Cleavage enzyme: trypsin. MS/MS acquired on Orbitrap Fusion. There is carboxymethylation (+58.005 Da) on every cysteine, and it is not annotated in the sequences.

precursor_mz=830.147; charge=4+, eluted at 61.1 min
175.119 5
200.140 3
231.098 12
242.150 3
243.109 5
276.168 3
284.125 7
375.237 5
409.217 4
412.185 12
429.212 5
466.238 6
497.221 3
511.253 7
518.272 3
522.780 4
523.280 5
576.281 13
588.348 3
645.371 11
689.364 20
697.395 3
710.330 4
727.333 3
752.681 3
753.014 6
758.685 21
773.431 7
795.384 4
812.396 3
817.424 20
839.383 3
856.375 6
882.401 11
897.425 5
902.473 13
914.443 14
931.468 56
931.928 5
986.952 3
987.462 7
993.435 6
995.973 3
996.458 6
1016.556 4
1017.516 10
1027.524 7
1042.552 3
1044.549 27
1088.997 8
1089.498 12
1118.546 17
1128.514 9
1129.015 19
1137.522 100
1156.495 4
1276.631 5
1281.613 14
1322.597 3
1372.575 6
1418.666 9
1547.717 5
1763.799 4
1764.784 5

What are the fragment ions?
y1+ 175.119, y2+ 276.168, y3+ 375.237, y5+ 588.348, y6+ 645.371, y7+ 773.431, y8+ 902.473, y10+ 1118.546, y11+ 1281.613, y12+ 1418.666, y13+ 1547.717, y15+ 1763.799, y15++ 882.401, y16++ 931.928, y17++ 995.973, y19++ 1088.997, y20++ 1137.522, y20+++ 758.685, b4+ 429.212, b5+ 576.281, b6+ 689.364, b7+ 817.424, b7++ 409.217, b8+ 931.468, b8++ 466.238, b9+ 1044.549, b9++ 522.780, y17-H2O++ 986.952, y20-H2O++ 1128.514, y20-NH3++ 1129.015, b4-NH3+ 412.185, b8-NH3+ 914.443, b9-NH3+ 1027.524, a9+ 1016.556, LQ internal 242.150, QN internal 243.109, PGE internal 284.125, PGEQV internal 511.253, b9++ 13C 523.280, y17-H2O++ 13C 987.462, y19++ 13C 1089.498

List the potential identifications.
KGNEFLQNIPGEQVSEEHYTDEQGNVVTR (0.99)

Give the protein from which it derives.
Ankyrin-1 (A0A8D1Q199), residues 1743 to 1771; the same sequence is also encoded elsewhere (other genes: 11).